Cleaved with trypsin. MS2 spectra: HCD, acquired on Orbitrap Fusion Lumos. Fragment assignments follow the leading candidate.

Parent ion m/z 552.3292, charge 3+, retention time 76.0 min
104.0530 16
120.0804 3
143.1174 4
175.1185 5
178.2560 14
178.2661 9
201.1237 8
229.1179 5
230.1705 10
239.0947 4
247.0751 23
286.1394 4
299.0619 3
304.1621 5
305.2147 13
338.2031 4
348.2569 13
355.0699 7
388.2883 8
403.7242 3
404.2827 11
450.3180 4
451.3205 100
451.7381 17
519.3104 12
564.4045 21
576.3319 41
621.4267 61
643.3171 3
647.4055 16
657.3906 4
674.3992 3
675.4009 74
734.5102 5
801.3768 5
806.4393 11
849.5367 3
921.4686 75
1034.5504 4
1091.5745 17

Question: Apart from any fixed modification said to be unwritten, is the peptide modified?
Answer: Yes, record a TMTpro tag on the N-terminus and a TMTpro tag on K10.

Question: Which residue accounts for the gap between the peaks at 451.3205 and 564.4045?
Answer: The difference is 113.0840, which corresponds to leucine or isoleucine (L/I), residue mass 113.0841.

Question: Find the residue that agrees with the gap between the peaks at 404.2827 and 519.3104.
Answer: Observed difference: 115.0277. Matching residue: aspartate (D). Residue mass: 115.0269.

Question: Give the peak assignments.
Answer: imm(M) (104.05), internal-DL-CO (201.12), internal-DL (229.12), internal-MD (247.08), internal-DLG (286.14), tag ion (305.21), b1 (404.28), y1 (451.32), b2 (519.31), y2 (564.40), b3 (576.33), y3 (621.43), a4 (647.41), b4-H2O (657.39), b4 (675.40), y4 (734.51), b5 (806.44), y5 (849.54), b6 (921.47), b7 (1034.55), b8 (1091.57)

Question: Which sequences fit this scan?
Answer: [+304.2071]-VDGVMDLGIK[+304.2071] [near certain]

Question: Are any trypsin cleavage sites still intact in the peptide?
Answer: Zero.

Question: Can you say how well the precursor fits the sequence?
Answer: With a calculated m/z of 552.3280, the error comes to +2.2 ppm.

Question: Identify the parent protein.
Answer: Complement component C8 beta chain (C8b, Q8BH35), residues 259 to 268 (other genes whose proteins hold it: 1).

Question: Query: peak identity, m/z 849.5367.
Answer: The ion y5 gives the peak at m/z 849.5367; it corresponds to the last 5 residues (DLGIK), charge 1+.